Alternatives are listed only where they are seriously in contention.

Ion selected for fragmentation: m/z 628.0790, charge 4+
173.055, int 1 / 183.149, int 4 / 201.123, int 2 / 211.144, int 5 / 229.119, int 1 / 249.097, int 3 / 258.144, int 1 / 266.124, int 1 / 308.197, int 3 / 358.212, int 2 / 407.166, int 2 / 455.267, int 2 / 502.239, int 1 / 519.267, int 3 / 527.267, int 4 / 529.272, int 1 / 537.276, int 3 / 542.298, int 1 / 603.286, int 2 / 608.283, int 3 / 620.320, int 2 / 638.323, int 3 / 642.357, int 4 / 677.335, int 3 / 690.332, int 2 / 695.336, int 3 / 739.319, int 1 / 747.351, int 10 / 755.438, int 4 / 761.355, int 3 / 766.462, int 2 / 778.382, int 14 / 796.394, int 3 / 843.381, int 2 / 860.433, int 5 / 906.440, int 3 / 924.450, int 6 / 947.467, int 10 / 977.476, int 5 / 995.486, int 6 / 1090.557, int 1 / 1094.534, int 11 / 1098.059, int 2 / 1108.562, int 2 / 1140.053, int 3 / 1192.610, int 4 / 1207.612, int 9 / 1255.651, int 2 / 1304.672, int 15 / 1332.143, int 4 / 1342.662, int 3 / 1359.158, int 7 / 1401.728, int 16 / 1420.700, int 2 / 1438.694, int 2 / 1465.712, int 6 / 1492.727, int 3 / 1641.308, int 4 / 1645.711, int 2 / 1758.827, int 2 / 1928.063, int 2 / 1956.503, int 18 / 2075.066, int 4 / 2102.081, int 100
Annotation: 183.149 = int. LP-CO, 201.123 = int. SL, 211.144 = int. LP, 249.097 = b2-NH3, 258.144 = int. SLG, 266.124 = b2, 308.197 = int. LPP, 358.212 = int. PLF, 407.166 = b4-NH3, 455.267 = int. PPLF, 519.267 = b5-H2O, 527.267 = y4, 537.276 = b5, 542.298 = int. PPLFS, 638.323 = b6, 677.335 = b7-H2O, 690.332 = y5, 747.351 = y6, 778.382 = b8-H2O, 796.394 = b8, 860.433 = y7, 906.440 = b9-H2O, 924.450 = b9, 947.467 = y8, 977.476 = b10-H2O, 995.486 = b10, 1090.557 = b11-H2O, 1094.534 = y9, 1108.562 = b11, 1207.612 = y10, 1304.672 = y11, 1401.728 = y12, 2102.081 = b20-H2O
Candidate peptides:
1. QHASLTGTQALPPLFSLGYHQSR	99%
Intensity explained: 72% | Cleavages seen: 15 of 22 | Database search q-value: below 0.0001 | Measured neutral mass: 2508.287 Da | Order taken from the database: Q1-H2, A3-L5, G7-T8, H20-R23

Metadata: Taxon: Rattus norvegicus. The proteins were cleaved with trypsin. Recorded on Q Exactive.